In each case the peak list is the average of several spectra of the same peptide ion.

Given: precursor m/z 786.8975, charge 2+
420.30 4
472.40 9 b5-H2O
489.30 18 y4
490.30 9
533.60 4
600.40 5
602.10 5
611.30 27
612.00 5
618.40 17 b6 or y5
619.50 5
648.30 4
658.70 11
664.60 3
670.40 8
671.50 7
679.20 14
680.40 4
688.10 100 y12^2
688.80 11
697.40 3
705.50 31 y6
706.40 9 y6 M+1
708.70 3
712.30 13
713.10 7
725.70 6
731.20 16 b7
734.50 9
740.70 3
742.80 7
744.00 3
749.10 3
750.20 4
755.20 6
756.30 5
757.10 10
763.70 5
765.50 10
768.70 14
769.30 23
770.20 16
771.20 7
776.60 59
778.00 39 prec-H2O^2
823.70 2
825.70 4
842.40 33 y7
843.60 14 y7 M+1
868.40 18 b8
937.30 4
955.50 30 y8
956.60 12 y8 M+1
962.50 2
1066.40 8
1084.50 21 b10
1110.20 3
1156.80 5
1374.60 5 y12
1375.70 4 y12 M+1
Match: VVGPHQLHSEANER (very strong)
Mods: none
Chemical formula: C66H105N23O22
Calculated mass: 1571.7805 Da
Matched intensity: 50%
Backbone bonds with an ion: 5 of 13
Residues whose order the peaks leave open: G3-Q6, S9-E10, A11-R14

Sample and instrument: The sample originates from Rattus norvegicus. The technique used to fragment the peptides was CID. Fragment tolerance: 0.5 m/z.